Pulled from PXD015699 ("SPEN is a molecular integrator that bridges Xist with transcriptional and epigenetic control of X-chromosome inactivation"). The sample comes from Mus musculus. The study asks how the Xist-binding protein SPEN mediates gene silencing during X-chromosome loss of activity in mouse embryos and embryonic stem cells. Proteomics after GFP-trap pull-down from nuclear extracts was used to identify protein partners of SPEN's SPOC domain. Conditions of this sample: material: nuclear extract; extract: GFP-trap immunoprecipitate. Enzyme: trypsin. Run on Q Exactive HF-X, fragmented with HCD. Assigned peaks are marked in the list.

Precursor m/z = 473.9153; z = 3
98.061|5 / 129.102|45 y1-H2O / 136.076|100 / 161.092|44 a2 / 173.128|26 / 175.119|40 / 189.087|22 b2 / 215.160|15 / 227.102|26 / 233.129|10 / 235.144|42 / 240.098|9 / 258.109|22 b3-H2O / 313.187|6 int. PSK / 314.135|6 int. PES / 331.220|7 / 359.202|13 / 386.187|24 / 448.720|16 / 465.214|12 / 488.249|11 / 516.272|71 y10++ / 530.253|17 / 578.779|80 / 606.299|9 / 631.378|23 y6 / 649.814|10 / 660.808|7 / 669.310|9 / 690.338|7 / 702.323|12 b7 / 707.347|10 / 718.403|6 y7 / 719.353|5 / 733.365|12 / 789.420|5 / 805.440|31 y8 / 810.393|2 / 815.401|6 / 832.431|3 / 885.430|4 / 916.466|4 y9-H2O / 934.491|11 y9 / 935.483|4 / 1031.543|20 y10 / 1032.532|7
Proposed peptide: TSSLPESSPSKTAK
Certainty: 90%
Mods: none
Molecular formula: C59H102N16O24
Monoisotopic mass: 1418.7253 Da
Precursor mass error: -0.9 ppm
Bond coverage: 6 of 13
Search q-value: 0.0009
Protein match: LIM domain and actin-binding protein 1 (Lima1, Q9ERG0)
Residues: 365-378
Protein's organism: Mus musculus
Residues whose order the peaks leave open: T1-S2, S3-L4, P9-K14